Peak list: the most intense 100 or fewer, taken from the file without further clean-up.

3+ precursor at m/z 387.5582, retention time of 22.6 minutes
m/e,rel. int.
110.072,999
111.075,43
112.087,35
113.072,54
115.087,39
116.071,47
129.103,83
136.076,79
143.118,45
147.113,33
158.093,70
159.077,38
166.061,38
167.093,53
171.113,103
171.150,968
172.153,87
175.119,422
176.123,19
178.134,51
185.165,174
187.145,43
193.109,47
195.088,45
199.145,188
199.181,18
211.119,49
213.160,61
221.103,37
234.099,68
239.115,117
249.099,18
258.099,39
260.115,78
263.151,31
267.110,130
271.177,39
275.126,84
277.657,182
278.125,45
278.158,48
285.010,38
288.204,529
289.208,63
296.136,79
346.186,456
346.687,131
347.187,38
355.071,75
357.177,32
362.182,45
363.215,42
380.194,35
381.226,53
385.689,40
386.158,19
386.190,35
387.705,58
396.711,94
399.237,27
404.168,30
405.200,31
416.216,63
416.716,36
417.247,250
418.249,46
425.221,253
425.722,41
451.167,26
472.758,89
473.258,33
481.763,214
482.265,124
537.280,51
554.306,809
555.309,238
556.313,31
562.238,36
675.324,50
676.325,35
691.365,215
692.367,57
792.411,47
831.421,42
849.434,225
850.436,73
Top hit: VVLGTHHELR (0.99)
Mods: none
Formula: C51H85N17O14
Theoretical neutral mass: 1159.6462 Da
Precursor error: +5.7 ppm
Intensity explained: 86%
Backbone bonds with an ion: 8 of 9
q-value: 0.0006
Protein: Plasminogen (PLG, P80010)
Residues: 163-172
Residues whose order the peaks leave open: none
Peak assignments:
imm. H: 110.07
a2: 171.15
y4: 554.31
y2: 288.20
y5++: 346.19
y1: 175.12
y7++: 425.22
y3: 417.25
y4 13C: 555.31
y7: 849.43
y5: 691.37
y8++: 481.76
b2: 199.15
y4++: 277.66
internal VL-CO: 185.17
y5++ 13C: 346.69
internal HE: 267.11
y8++ 13C: 482.27
internal TH: 239.12
internal LG: 171.11
y6++: 396.71
y8-H2O++: 472.76
a2 13C: 172.15
internal HH: 275.13
internal GTH: 296.14
y7 13C: 850.44
y1-NH3: 158.09
y2 13C: 289.21
y7-H2O++: 416.22
internal VL: 213.16
y5 13C: 692.37
y4-NH3: 537.28
internal TH-CO: 211.12
y4++ 13C: 278.16
y6: 792.41
y3 13C: 418.25
internal HEL-H2O: 362.18
internal GTH-H2O: 278.13
internal LG-CO: 143.12
imm. H 13C: 111.08
y7-H2O: 831.42
y7++ 13C: 425.72
y2-NH3: 271.18
y5++ 13C2: 347.19
internal GT: 159.08
internal TH-H2O: 221.10
y7-H2O++ 13C: 416.72
internal HEL: 380.19
imm. R-NH3: 112.09
y8-H2O++ 13C: 473.26
y4 13C2: 556.31
internal HHE: 404.17
y3-H2O: 399.24
internal HHE-H2O: 386.16
y1 13C: 176.12
internal HE-H2O: 249.10

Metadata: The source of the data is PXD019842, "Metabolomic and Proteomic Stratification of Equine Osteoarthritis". Source species: Equus caballus. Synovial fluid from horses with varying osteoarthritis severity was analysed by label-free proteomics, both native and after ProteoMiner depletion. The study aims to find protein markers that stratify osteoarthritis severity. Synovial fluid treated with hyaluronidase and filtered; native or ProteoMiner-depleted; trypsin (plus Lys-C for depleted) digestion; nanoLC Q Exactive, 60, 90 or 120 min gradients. Conditions of this sample: material: synovial fluid; extract: native (no depletion). Digestion was done with trypsin. Data acquired on Q Exactive.